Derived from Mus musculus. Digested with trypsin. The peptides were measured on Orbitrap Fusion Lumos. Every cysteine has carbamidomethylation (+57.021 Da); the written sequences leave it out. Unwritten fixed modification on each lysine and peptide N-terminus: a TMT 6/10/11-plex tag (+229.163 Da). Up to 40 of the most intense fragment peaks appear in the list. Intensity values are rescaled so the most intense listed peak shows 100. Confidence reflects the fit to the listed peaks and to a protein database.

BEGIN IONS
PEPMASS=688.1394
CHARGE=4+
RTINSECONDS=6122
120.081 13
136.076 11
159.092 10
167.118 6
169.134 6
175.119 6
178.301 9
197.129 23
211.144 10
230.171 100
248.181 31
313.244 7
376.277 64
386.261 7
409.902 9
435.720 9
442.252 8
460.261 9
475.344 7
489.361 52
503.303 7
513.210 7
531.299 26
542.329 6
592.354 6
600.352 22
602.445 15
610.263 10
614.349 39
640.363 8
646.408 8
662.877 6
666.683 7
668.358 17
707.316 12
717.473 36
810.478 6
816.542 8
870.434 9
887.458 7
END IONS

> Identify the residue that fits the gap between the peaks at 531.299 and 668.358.
The gap is 137.059, which matches histidine (H), residue mass 137.059.

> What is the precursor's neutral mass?
The calculation (m/z − 1.00728) × 4 returns 2748.528 Da.

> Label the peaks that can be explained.
ion	m/z
y1+	376.277
y2+	489.361
y3+	602.445
y4+	717.473
y5+	816.542
b2+	460.261
b3+	531.299
b4+	668.358
b5+	870.434
b5++	435.720
b6++	614.349
b6+++	409.902
b7++	662.877
b7+++	442.252
a3+	503.303
a4+	640.363
int(PWND)	513.210
int(PPWND)	610.263
int(PPPWND)	707.316
imm. W	159.092
tag ion	230.171

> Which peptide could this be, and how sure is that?
ETAHW(+15.99)KPPPWNDVDILK
Match probability: 0.90
Alternatives: -

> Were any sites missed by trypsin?
Count: 0.

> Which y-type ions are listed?
y1, y2, y3, y4 and y5.

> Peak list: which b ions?
b2, b3, b4, b5, b6 and b7.

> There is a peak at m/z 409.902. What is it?
At m/z 409.902 the ion is b6+++, which denotes the first 6 residues (ETAHWK), charge 3+.